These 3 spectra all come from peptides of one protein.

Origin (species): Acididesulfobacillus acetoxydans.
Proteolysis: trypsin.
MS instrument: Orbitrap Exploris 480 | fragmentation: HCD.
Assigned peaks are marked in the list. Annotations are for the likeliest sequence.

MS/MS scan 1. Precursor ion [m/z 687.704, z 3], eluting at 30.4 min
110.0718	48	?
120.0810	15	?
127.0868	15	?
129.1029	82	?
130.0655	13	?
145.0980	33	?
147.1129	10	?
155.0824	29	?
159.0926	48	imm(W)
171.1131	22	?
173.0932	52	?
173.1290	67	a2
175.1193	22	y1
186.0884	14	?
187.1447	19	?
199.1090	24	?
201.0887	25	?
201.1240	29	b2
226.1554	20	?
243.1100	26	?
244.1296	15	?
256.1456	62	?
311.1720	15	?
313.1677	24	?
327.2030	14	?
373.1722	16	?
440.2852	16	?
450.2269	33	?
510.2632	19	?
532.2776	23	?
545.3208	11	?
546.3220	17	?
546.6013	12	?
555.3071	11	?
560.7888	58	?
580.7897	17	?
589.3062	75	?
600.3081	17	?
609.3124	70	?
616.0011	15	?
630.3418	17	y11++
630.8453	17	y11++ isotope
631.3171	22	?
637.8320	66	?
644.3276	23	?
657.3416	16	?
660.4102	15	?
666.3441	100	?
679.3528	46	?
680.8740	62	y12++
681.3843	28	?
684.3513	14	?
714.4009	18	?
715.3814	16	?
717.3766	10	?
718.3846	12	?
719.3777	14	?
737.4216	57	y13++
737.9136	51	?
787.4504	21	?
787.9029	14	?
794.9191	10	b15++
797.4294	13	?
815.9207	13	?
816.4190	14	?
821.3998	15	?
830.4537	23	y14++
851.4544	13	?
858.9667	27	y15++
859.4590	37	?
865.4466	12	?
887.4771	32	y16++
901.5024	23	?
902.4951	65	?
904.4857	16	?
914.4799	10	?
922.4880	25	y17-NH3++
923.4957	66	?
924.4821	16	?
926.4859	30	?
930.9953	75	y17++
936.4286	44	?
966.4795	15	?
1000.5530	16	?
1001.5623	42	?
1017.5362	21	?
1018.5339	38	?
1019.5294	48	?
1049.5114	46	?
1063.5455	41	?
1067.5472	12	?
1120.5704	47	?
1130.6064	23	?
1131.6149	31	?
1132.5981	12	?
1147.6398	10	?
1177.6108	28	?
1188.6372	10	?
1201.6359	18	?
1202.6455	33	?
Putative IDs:
#1 SLSGGWLTYAPVARENALR (confidence 0.99)

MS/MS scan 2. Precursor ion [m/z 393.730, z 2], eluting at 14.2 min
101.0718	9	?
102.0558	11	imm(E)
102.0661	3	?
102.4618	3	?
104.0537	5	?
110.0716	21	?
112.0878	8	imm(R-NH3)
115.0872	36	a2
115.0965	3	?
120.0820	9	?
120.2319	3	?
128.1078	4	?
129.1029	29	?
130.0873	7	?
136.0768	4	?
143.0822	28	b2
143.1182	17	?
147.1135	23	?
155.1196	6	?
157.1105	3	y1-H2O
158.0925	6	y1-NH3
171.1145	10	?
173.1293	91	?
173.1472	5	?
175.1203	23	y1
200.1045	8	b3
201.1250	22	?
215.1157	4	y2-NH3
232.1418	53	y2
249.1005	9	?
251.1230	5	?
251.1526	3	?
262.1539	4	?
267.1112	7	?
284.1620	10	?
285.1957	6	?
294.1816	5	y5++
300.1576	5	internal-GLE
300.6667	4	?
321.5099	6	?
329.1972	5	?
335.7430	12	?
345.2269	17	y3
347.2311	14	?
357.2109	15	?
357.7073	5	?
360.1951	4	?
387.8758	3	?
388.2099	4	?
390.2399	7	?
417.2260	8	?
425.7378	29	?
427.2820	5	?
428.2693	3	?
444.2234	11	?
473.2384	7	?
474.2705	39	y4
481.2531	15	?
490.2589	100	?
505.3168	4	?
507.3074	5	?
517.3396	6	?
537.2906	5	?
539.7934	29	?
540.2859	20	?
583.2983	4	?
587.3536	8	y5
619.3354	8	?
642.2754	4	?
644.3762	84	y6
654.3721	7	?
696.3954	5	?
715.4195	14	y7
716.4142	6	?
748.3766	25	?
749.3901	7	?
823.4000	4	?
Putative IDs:
#1 AAGLEIGR (confidence 0.99)

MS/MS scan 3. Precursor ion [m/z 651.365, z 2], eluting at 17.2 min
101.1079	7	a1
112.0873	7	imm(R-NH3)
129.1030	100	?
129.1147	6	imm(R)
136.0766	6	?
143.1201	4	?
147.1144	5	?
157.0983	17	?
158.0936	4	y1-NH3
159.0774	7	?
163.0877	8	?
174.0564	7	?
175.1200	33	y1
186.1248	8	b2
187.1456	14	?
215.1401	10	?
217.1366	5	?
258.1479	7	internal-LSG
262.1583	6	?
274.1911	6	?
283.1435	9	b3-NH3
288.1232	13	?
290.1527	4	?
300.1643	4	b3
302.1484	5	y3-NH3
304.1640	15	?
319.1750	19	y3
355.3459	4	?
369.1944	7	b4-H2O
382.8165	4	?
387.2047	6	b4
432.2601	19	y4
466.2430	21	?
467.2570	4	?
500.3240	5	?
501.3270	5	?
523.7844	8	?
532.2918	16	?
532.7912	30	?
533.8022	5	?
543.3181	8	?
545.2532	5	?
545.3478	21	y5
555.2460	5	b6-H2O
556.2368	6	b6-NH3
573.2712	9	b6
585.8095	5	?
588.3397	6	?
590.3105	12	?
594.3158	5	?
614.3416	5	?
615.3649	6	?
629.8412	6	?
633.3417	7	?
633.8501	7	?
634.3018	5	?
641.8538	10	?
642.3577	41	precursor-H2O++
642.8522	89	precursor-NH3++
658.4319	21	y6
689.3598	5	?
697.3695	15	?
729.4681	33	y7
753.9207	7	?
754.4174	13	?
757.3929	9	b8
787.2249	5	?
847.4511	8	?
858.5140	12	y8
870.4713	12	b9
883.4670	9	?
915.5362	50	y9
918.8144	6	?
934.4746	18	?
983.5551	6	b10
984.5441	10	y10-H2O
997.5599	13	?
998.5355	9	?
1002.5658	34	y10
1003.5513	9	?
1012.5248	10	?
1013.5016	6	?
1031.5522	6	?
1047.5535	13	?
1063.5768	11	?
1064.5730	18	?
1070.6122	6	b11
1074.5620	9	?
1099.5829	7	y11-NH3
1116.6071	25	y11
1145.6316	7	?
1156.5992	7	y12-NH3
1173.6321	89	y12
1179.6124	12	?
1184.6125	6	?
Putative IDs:
#1 KGNSGEALLLSGR (confidence 0.99)

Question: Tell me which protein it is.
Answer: Coenzyme A disulfide reductase (DEACI_2816, A0A8S0Y3U5).

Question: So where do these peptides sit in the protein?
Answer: KGNSGEALLLSGR (222-234), AAGLEIGR (256-263), SLSGGWLTYAPVARENALR (537-555).

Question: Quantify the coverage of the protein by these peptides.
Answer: 40 out of 561 residues (7%).